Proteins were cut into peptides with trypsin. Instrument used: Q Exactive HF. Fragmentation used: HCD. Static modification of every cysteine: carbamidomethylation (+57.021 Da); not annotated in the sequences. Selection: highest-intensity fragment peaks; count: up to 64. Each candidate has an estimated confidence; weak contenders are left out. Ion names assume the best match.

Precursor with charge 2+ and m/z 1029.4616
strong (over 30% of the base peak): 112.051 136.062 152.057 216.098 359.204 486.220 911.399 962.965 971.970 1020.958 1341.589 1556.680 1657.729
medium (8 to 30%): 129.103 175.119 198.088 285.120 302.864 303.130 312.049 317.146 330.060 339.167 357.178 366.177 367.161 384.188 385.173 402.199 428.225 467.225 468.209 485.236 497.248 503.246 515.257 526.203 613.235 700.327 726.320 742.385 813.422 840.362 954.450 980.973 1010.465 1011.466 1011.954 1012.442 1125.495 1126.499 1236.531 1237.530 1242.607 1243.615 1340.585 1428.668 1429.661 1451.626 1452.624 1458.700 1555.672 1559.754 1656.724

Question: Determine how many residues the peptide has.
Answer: Residues: 19.

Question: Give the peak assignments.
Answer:
175.119 → y1
359.204 → y3
526.203 → y4
613.235 → y5
726.320 → y6
840.362 → y7
911.399 → y8
1010.465 → y9
1125.495 → y10
1340.585 → y12
1555.672 → y14
1656.724 → y15
216.098 → b2
303.130 → b3
402.199 → b4
503.246 → b5
428.225 → y4-H3PO4
515.257 → y5-H3PO4
742.385 → y7-H3PO4
813.422 → y8-H3PO4
1236.531 → y11-NH3
1242.607 → y12-H3PO4
1451.626 → y13-NH3
198.088 → b2-H2O
285.120 → b3-H2O
384.188 → b4-H2O
385.173 → b4-NH3
485.236 → b5-H2O
486.220 → b5-NH3
700.327 → b7-H2O
1428.668 → b14-NH3
317.146 → int TSQ
1126.499 → y10 13C
1237.530 → y11-NH3 13C
1243.615 → y12-H3PO4 13C
1452.624 → y13-NH3 13C

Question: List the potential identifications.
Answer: QSSVTSQSQDVANLSS[+79.9663]PSR, secure, 98%

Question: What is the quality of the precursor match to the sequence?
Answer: Calculated m/z: 1029.4604; error: +1.2 ppm.

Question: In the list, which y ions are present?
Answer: y1, y3, y4, y5, y6, y7, y8, y9, y10, y12, y14 and y15.

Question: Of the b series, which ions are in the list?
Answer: b2, b3, b4 and b5.

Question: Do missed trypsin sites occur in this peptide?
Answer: Count: 0.